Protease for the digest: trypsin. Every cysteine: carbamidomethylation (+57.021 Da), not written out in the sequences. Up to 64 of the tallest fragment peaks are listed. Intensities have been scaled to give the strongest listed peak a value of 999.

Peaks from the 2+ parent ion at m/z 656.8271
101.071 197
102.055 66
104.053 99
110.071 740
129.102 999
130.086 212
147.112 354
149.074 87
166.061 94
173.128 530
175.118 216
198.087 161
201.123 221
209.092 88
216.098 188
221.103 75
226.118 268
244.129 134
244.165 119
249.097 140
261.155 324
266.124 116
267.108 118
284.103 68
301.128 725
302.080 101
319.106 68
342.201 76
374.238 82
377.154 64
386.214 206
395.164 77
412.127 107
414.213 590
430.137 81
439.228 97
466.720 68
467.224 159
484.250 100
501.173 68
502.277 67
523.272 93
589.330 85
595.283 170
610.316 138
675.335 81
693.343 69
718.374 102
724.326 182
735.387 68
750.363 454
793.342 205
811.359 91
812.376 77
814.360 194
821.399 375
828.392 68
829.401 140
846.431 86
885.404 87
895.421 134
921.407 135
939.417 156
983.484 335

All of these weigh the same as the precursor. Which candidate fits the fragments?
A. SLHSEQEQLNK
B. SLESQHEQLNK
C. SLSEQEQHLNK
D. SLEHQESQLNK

Candidate D: SLEHQESQLNK. Tally of matched b and y ions: 6 for A, 7 for B, 5 for C and 13 for D.

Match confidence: confident, 99%
Peak annotations: 101.071 imm. Q, 102.055 imm. E, 110.071 imm. H, 129.102 y1-H2O, 130.086 y1-NH3, 147.112 y1, 173.128 a2, 201.123 b2, 244.129 y2-NH3, 261.155 y2, 374.238 y3, 377.154 EHQ-H2O internal, 395.164 EHQ internal, 439.228 a4, 467.224 b4, 589.330 y5, 595.283 b5, 718.374 y6, 724.326 b6, 793.342 b7-H2O, 811.359 b7, 829.401 y7-NH3, 846.431 y7, 921.407 b8-H2O, 939.417 b8, 983.484 y8